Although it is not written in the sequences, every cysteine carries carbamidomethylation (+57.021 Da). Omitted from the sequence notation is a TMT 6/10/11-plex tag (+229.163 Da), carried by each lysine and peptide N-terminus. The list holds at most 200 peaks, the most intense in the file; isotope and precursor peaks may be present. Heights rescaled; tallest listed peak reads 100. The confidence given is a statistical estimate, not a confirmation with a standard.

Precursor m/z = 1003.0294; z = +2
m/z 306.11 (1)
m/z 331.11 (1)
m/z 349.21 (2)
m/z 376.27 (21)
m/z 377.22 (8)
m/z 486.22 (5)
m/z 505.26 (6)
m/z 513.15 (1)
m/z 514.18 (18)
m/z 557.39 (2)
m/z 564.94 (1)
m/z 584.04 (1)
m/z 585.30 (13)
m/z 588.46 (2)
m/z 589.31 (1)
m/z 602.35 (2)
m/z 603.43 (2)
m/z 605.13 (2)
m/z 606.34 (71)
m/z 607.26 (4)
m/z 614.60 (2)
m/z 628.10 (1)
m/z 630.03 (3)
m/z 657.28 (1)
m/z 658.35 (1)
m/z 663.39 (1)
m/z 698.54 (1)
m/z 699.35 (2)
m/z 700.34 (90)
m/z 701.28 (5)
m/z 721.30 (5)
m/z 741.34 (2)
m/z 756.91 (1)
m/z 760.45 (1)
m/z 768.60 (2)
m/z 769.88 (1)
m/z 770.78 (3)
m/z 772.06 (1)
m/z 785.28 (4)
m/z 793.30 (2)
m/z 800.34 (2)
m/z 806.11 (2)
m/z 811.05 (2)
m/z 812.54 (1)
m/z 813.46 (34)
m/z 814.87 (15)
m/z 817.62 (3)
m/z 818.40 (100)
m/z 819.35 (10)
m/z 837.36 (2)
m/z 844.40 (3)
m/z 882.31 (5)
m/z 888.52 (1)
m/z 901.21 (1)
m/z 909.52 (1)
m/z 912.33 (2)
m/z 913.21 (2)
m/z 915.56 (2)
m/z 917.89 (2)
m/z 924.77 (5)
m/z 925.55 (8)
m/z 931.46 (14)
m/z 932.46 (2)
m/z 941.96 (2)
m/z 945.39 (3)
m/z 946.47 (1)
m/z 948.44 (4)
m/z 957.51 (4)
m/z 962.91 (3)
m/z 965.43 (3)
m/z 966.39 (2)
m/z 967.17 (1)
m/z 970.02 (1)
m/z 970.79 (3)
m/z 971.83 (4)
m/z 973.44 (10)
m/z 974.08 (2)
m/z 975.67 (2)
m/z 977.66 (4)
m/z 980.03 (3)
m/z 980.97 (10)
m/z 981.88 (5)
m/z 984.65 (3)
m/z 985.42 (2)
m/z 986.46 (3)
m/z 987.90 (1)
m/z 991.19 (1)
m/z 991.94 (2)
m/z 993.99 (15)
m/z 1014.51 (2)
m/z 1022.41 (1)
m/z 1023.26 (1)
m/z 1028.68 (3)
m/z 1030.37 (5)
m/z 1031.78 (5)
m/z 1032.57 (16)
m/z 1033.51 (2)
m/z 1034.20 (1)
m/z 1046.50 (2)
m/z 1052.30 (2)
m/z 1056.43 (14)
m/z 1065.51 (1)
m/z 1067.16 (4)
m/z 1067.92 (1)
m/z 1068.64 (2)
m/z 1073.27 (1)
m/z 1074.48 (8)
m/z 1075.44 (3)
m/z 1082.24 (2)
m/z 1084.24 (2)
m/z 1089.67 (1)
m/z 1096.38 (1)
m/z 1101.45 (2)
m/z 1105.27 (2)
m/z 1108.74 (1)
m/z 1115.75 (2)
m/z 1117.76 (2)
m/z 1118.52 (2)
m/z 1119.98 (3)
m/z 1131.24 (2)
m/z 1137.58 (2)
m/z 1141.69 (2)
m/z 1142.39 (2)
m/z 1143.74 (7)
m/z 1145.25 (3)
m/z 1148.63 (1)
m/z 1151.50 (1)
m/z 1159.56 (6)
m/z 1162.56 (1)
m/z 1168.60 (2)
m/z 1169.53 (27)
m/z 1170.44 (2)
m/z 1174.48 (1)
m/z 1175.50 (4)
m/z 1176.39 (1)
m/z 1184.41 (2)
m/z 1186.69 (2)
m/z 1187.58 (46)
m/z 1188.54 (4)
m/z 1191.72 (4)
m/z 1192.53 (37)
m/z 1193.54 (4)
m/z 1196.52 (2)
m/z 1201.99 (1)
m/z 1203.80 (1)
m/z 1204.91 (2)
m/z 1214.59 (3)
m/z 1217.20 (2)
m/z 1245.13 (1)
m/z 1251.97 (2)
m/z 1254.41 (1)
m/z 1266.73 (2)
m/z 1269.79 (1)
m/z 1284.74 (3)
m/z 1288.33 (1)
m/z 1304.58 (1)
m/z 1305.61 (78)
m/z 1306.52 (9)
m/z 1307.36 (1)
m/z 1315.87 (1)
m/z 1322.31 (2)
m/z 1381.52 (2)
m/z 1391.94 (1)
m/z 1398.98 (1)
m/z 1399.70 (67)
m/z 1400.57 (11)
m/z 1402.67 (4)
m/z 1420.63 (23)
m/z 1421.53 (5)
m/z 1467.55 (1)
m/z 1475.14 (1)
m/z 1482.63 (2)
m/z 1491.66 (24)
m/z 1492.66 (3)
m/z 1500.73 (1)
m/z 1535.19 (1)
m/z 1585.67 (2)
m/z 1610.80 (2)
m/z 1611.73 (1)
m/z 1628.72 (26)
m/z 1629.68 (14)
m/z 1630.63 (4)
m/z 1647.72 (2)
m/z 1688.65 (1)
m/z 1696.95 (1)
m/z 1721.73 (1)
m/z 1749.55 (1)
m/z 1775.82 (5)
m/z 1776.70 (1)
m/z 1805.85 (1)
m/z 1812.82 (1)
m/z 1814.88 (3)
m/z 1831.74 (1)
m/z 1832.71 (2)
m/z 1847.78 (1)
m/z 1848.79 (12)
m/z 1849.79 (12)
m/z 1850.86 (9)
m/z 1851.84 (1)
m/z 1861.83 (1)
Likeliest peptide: FHADICTLPDTEK
Confidence: 99%
Not ruled out: none
Modified residues: only the fixed ones
Elemental formula: C83[13C]8H143N19[15N]2O27S
Error: +2.5 ppm
Cleavages seen: 12 of 12
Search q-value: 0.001
Protein match: Albumin (ALB, P02769)
Observed mass: 2004.044 Da
Specificity: one end was not made by the enzyme
Stretches of unproven order: none
Peak identities: 376.27 (y1), 505.26 (y2), 606.34 (y3), 721.30 (y4), 818.40 (y5), 931.46 (y6), 1032.57 (y7), 1192.53 (y8), 1305.61 (y9), 1420.63 (y10), 1491.66 (y11), 1628.72 (y12), 814.87 (y12++), 377.22 (b1), 514.18 (b2), 585.30 (b3), 700.34 (b4), 813.46 (b5), 973.44 (b6), 1074.48 (b7), 1187.58 (b8), 1284.74 (b9), 1399.70 (b10), 800.34 (y5-H2O), 1014.51 (y7-H2O), 1175.50 (y8-NH3), 1402.67 (y10-H2O), 1056.43 (b7-H2O), 1169.53 (b8-H2O), 1266.73 (b9-H2O), 486.22 (a2), 1159.56 (a8), 993.99 (precursor-H2O++), 607.26 (y3 isotope), 701.28 (b4 isotope), 819.35 (y5 isotope), 932.46 (y6 isotope), 1033.51 (y7 isotope), 1075.44 (b7 isotope), 1170.44 (b8-H2O isotope), 1176.39 (y8-NH3 isotope), 1188.54 (b8 isotope), 1193.54 (y8 isotope), 1306.52 (y9 isotope), 1400.57 (b10 isotope), 1421.53 (y10 isotope), 1492.66 (y11 isotope)

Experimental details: The sample was prepared from Homo sapiens. The sample was digested using trypsin. Measured on Orbitrap Fusion (CID). Fragment tolerance: 0.5 m/z.